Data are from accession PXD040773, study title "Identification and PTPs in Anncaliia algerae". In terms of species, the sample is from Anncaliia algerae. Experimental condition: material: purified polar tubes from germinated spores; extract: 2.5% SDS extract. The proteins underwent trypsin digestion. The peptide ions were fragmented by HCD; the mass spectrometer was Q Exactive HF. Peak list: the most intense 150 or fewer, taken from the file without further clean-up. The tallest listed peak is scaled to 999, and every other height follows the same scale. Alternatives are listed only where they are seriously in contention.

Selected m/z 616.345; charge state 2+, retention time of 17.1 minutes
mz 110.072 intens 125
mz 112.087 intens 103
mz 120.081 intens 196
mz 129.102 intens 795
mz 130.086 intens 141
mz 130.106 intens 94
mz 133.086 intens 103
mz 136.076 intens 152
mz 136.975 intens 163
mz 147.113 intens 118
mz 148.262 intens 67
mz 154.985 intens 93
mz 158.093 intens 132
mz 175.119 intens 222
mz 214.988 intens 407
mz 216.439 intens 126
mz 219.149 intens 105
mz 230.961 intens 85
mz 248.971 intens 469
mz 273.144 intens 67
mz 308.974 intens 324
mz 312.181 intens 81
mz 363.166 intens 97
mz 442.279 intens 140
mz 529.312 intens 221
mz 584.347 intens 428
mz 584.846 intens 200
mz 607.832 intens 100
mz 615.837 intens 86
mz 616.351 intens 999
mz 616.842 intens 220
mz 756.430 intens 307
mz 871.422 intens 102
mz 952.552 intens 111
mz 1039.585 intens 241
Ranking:
1. KSM(ox)INISPIGR 99%
Modified residues: oxidation on M3
Molecular formula: C52H94N16O16S
Share of listed intensity explained: 31%
From protein: Phosphomannomutase (H312_01333, A0A059F234)
Protein positions: 126-136
Species: Anncaliia algerae
Labelled peaks: 175.12 -> y1, 442.28 -> y4, 529.31 -> y5, 756.43 -> y7, 363.17 -> b3, 158.09 -> y1-NH3, 952.55 -> y9-CH4SO, 1039.59 -> y10-CH4SO, 584.35 -> p-CH4SO 2+, 607.83 -> p-NH3 2+, 112.09 -> R-NH3 immonium, 584.85 -> p-CH4SO 2+ iso1